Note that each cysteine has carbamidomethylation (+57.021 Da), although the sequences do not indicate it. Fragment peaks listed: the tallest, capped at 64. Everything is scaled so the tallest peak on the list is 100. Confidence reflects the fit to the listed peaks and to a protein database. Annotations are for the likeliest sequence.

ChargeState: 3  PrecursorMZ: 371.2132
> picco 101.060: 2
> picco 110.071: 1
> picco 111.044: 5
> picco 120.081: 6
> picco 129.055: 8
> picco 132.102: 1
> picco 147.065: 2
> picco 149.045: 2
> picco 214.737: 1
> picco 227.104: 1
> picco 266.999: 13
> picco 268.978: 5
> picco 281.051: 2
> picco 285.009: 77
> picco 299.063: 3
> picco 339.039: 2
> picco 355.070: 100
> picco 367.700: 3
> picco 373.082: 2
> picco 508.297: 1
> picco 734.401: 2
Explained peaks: immonium F at 120.08, b(6) 2+ at 367.70, b(6) at 734.40, immonium H at 110.07, y(1) at 132.10, b(4) at 508.30
Call: RTHLPEVFL
Probability correct: 60%
Observed mass: 1110.618 Da

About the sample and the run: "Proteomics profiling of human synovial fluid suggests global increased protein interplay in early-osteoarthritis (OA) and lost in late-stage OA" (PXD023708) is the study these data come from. Organism(s): Homo sapiens. Sample conditions: material: synovial fluid; clinical group: knee osteoarthritis. Proteolysis: trypsin. Acquired on Q Exactive HF-X with HCD.